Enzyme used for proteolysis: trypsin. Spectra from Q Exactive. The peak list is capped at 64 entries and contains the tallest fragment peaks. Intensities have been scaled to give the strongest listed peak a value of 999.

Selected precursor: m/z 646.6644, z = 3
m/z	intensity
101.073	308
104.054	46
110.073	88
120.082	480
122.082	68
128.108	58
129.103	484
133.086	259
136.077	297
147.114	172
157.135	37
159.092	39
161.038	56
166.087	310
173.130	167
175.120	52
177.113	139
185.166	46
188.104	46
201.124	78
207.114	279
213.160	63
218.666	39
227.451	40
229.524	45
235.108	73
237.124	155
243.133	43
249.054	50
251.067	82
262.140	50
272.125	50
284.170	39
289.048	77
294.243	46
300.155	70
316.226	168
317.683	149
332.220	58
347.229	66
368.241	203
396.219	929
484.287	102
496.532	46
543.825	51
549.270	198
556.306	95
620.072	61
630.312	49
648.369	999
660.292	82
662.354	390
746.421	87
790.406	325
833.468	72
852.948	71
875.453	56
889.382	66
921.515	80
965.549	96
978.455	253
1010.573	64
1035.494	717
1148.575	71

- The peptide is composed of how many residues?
  17 residues in total.

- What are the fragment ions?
  y9 1035.494, y1-H2O 129.103, immonium F 120.082, b6 662.354, b7 790.406, immonium Y 136.077, a2 207.114, y8 978.455, b5 549.270, y1 147.114, y4 484.287, immonium H 110.073, y6 746.421, b2 235.108, y10 1148.575, internal DAI 300.155, y3 347.229, y7 875.453, y11-NH3 2+ 630.312

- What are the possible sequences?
  SFKDAIQIGCEVYHSLK
Assignment confidence: 0.99